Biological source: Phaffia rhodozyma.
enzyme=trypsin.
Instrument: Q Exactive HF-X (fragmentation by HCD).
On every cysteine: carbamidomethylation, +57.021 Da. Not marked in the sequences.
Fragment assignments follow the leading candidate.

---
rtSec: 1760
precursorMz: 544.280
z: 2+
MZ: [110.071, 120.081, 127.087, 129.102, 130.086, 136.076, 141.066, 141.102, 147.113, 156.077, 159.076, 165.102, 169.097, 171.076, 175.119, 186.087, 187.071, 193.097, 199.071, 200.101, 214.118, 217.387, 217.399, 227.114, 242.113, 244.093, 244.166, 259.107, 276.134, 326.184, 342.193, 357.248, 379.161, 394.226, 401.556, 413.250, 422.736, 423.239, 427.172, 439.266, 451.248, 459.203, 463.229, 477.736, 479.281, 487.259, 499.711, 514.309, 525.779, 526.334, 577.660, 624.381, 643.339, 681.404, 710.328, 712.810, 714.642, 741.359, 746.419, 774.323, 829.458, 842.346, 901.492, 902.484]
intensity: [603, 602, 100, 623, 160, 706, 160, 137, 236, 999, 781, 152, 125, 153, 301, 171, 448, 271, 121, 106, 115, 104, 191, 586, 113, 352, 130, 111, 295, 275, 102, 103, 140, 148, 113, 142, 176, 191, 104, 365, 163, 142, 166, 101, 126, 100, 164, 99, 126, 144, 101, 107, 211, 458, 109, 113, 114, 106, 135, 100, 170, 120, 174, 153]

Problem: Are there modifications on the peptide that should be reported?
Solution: Reportable modification: yes; a diglycine remnant of ubiquitin on K5.

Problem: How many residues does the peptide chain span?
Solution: It contains 9 residues.

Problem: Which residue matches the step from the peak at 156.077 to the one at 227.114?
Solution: The gap is 71.037, which matches alanine (A), residue mass 71.037.

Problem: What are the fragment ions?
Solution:
156.077,y1
227.114,y2
326.184,y3
439.266,y4
681.404,y5
422.736,y6 2+
901.492,y7
451.248,y7 2+
187.071,b2
244.093,b3
159.076,a2
463.229,GYK(+114.04) internal
526.334,K(+114.04)IVA internal
110.071,Imm-H
136.076,Imm-Y
423.239,y6 2+ M+1

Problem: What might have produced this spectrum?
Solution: DAGYK(+114.04)IVAH
Estimated confidence: 99%

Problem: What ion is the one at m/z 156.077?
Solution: m/z 156.077 is labelled y1, which refers to the last residue (H), charge 1+.

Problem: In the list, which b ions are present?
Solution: b2 and b3.

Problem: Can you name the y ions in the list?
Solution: y1, y2, y3, y4, y5, y6 and y7.